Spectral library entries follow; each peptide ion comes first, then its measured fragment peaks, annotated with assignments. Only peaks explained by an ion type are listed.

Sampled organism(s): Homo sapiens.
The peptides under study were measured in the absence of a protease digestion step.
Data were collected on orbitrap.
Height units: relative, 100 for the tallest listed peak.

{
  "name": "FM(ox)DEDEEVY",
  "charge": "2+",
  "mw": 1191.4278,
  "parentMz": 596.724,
  "mass_to_charge": [912.289,848.296,783.246,765.239,719.253,654.206,636.197,590.206,539.184,507.141,410.138,392.114,295.112,281.150,182.082,136.076,120.081,102.056,88.040,84.044],
  "int": [7,8,13,12,7,12,8,6,11,7,18,9,13,9,94,100,27,34,12,22],
  "annotation": ["b(7)","b(7)-CH4SO","b(6)","b(6)-H2O","b(6)-CH4SO","b(5)","b(5)-H2O","b(5)-CH4SO","b(4)","int. M(ox)DED","b(3)","int. M(ox)DE","b(2)","y(2)","y(1)","Y immonium","F immonium","E immonium","D immonium","E-H2O immonium"]
}
Confidence in the match: secure

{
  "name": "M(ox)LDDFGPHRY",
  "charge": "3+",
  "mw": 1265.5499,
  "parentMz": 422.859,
  "mass_to_charge": [1006.438,891.409,873.403,776.384,631.274,629.317,612.293,574.249,572.294,503.722,491.181,475.243,458.218,448.245,446.210,427.184,401.526,391.222,344.148,338.184,321.156,261.126,231.062,205.098,203.066,197.129,136.076,120.081,110.072,88.039],
  "int": [3,4,4,68,7,94,3,3,100,11,3,52,4,3,7,24,16,3,4,23,3,3,5,3,3,3,12,73,7,6],
  "annotation": ["y(8)","y(7)","y(7)-H2O","y(6)","b(6)-CH4SO","y(5)","y(5)-NH3","b(5)-CH4SO","y(4)","y(8)²⁺","b(4)","y(3)","y(3)-NH3","int. GPHR","y(7)²⁺","b(4)-CH4SO","precursor-CH4SO³⁺","int. PHR","int. LDD","y(2)","y(2)-NH3","b(2)","int. DD","int. FG","int. DD-CO","b(2)-CH4SO","Y immonium","F immonium","H immonium","D immonium"]
}
Confidence in the match: secure

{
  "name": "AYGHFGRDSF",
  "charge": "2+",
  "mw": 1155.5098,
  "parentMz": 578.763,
  "mass_to_charge": [922.420,865.398,728.337,710.321,581.269,569.758,543.244,496.223,476.222,461.712,452.705,444.193,433.202,429.190,424.193,401.193,358.150,342.157,292.130,285.135,257.141,253.119,235.108,221.091,207.114,195.088,166.087,136.076,120.081,110.072],
  "int": [45,15,100,3,50,5,15,3,3,32,5,14,43,9,2,15,6,4,2,3,3,2,10,4,47,28,8,53,17,51],
  "annotation": ["y(8)","y(7)","y(6)","y(6)-H2O","y(5)","precursor-H2O²⁺","y(9)²⁺","b(9)²⁺","int. FGRD","y(8)²⁺","b(8)²⁺","b(8)-NH3²⁺","y(7)²⁺","b(4)","y(7)-H2O²⁺","a(4)","int. YGH","int. GHF","b(3)","int. HF","int. HF-CO","y(2)","b(2)","int. YG","a(2)","int. GH","y(1)","Y immonium","F immonium","H immonium"]
}
Confidence in the match: secure

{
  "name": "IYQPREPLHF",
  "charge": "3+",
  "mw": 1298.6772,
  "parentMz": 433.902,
  "mass_to_charge": [1006.512,1005.527,895.481,884.465,856.468,593.807,593.341,511.268,480.261,448.244,303.146,292.129,285.136,277.155,249.160,166.087,136.076,120.081,110.072,101.071],
  "int": [4,20,41,49,34,18,11,11,4,14,31,11,7,3,17,6,63,40,100,3],
  "annotation": ["y(8)-NH3","y(8)-H2O","y(7)","b(7)","a(7)","y(9)²⁺","int. PREPL","int. QPRE","int. PREP","y(7)²⁺","y(2)","int. YQ","y(2)-H2O","b(2)","a(2)","y(1)","Y immonium","F immonium","H immonium","Q immonium"]
}
Confidence in the match: secure

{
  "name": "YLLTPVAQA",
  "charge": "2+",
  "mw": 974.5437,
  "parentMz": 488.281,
  "mass_to_charge": [588.345,570.327,491.288,485.274,473.277,390.241,277.155,272.125,268.166,249.160,201.087,136.076,101.072,90.055,86.097,84.045,74.061,72.082],
  "int": [4,4,11,5,4,5,18,5,11,24,13,31,17,7,100,24,7,96],
  "annotation": ["b(5)","b(5)-H2O","b(4)","y(5)","b(4)-H2O","b(3)","b(2)","y(3)-NH3","int. PVA","a(2)","y(2)-NH3","Y immonium","Q immonium","y(1)","L/I immonium","Q-NH3 immonium","T immonium","V immonium"]
}
Confidence in the match: secure